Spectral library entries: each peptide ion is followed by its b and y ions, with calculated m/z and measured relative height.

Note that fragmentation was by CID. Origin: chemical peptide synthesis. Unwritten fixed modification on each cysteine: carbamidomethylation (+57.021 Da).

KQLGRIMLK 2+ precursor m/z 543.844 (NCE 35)
252.664	2	y4^2
260.197	3	y2
359.226	2	y6^2
370.245	1	b3
391.237	1	y3
414.250	6	b7^2
427.266	6	b4
470.792	9	b8^2
479.797	29	y8^2
504.321	6	y4
583.367	1	b5
660.423	5	y5
717.444	3	y6
827.492	16	b7
830.528	4	y7
940.576	11	b8
958.587	100	y8

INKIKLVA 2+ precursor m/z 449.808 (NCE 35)
189.123	7	y2
228.134	21	b2
302.207	2	y3
336.244	10	y6^2
356.229	10	b3
393.266	46	y7^2
405.284	100	b7^2
430.302	13	y4
469.313	12	b4
543.386	36	y5
597.408	7	b5
671.481	47	y6
710.492	12	b6
785.524	8	y7
809.561	3	b7

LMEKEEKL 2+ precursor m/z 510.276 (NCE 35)
245.132	35	b2
260.197	11	y2
316.160	3	b5^2
374.174	11	b3
380.681	7	b6^2
388.213	20	y6^2
389.239	48	y3
444.728	100	b7^2
453.734	76	y7^2
502.269	70	b4
518.282	1	y4
631.312	28	b5
646.377	32	y5
760.355	24	b6
775.420	94	y6
888.450	14	b7
906.460	13	y7

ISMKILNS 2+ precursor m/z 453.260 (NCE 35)
201.123	43	b2
220.093	21	y2
230.633	2	b4^2
332.164	2	b3
333.177	8	y3
353.202	8	y6^2
396.718	17	y7^2
400.739	47	b7^2
446.261	13	y4
460.259	4	b4
573.343	9	b5
574.356	21	y5
686.427	47	b6
705.396	100	y6
792.428	43	y7
800.470	21	b7

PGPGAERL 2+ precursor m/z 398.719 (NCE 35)
155.081	9	b2
288.203	2	y2
309.156	2	b4
321.682	100	y6^2
333.172	4	b7^2
350.193	10	y7^2
380.193	3	b5
417.246	4	y3
488.283	4	y4
509.235	1	b6
545.304	7	y5
642.357	24	y6
699.378	16	y7

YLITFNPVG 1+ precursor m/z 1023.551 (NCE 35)
386.203	24	y4
390.239	2	b3
491.286	7	b4
533.272	5	y5
634.320	22	y6
638.355	18	b5
747.404	25	y7
752.398	100	b6
849.451	10	b7
860.488	2	y8
948.519	39	b8

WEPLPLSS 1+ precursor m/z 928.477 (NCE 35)
316.129	2	b2
403.219	53	y4
413.182	1	b3
516.303	1	y5
526.266	11	b4
613.356	100	y6
623.319	1	b5
736.403	11	b6
742.398	1	y7
823.435	15	b7

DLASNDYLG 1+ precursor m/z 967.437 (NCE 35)
501.230	2	b5
581.257	3	y5
616.257	7	b6
668.289	7	y6
739.326	10	y7
779.321	41	b7
892.405	100	b8